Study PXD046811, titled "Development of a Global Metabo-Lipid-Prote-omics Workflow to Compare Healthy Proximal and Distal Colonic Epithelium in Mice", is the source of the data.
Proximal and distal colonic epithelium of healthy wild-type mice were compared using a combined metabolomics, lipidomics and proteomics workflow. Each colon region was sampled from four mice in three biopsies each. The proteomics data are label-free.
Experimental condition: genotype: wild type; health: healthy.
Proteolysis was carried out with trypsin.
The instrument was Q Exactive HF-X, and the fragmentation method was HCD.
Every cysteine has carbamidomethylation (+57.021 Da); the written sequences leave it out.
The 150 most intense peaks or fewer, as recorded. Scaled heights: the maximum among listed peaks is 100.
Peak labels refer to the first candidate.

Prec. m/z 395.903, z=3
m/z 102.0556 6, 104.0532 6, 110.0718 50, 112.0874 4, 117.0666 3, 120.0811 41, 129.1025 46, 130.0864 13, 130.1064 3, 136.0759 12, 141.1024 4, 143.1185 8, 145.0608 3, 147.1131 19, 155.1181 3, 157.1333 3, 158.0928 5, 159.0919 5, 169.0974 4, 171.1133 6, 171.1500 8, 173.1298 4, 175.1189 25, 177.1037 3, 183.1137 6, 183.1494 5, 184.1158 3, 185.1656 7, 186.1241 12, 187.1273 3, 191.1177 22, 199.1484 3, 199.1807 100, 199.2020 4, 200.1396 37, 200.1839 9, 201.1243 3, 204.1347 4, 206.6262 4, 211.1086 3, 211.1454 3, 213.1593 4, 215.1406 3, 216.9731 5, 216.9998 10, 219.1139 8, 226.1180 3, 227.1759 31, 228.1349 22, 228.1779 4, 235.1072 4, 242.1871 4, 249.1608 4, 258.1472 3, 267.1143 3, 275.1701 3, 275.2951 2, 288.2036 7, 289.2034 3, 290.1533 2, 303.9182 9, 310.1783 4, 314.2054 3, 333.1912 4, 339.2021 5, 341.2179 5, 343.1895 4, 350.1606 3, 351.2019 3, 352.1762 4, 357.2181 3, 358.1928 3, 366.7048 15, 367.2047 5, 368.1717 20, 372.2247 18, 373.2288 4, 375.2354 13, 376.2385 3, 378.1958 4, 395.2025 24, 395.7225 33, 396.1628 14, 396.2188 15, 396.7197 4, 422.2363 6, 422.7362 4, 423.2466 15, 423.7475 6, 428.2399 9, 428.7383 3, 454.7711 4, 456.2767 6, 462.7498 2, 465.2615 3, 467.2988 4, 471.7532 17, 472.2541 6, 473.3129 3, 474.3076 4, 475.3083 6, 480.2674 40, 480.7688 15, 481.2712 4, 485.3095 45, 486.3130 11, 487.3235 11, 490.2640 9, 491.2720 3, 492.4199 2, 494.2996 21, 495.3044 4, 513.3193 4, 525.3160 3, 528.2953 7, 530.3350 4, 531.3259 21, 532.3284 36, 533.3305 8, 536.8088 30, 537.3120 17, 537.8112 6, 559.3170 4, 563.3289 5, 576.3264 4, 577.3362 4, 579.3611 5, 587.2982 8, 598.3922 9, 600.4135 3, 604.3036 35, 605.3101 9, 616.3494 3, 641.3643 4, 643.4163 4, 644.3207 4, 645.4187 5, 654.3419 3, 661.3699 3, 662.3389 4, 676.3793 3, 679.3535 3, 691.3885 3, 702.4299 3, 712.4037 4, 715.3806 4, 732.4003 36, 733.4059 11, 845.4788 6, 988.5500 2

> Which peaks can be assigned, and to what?
175.1189 y1, 288.2036 y2, 375.2354 y3, 490.2640 y4, 604.3036 y5, 732.4003 y6, 366.7048 y6²⁺, 845.4788 y7, 423.2466 y7²⁺, 480.2674 y8²⁺, 536.8088 y9²⁺, 227.1759 b2, 341.2179 b3, 158.0928 y1-NH3, 472.2541 y4-H2O, 715.3806 y6-NH3, 358.1928 y6-NH3²⁺, 471.7532 y8-NH3²⁺, 528.2953 y9-NH3²⁺, 199.1807 a2, 112.0874 imm R-NH3, 200.1839 a2 M+1, 228.1779 b2 M+1, 367.2047 y6²⁺ M+1, 376.2385 y3 M+1, 423.7475 y7²⁺ M+1, 480.7688 y8²⁺ M+1, 481.2712 y8²⁺ M+2, 491.2720 y4 M+1, 537.3120 y9²⁺ M+1, 537.8112 y9²⁺ M+2, 605.3101 y5 M+1, 733.4059 y6 M+1

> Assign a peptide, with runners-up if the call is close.
LLNLKNDSLR
How sure: 99%

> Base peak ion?
The peak at m/z 199.1807 is the ion a2, which here means the first 2 residues (LL), charge 1+, minus CO.

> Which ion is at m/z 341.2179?
Peak at m/z 341.2179, assigned b3: the first 3 residues (LLN), charge 1+.

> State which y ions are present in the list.
y1, y2, y3, y4, y5, y6, y7, y8 and y9.